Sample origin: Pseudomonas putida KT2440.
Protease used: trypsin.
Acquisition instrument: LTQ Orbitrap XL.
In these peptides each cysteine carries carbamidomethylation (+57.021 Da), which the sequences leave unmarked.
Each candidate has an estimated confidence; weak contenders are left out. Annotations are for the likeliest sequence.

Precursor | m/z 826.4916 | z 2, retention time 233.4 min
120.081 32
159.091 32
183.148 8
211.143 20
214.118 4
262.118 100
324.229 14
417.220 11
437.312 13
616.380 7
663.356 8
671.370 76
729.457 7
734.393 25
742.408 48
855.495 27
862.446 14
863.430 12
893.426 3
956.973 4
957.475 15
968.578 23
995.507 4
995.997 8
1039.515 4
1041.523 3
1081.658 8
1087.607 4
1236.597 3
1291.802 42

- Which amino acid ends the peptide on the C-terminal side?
  Lysine (K)

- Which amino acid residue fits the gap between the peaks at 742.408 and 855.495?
  Observed difference: 113.087. Matching residue: leucine or isoleucine (L/I). Residue mass: 113.084.

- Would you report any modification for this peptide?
  No modification to report.

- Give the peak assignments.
    671.370 y6
  742.408 y7
  855.495 y8
  968.578 y9
  1081.658 y10
  1291.802 y12
  262.118 b2
  183.148 int(PL-CO)
  211.143 int(PL)
  214.118 int(NV)
  324.229 int(PLL)
  437.312 int(PLLL)
  120.081 imm F

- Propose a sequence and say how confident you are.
  FNVPLLLIAPGIQEK [confident, 99%]

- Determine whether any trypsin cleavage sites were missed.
  Zero.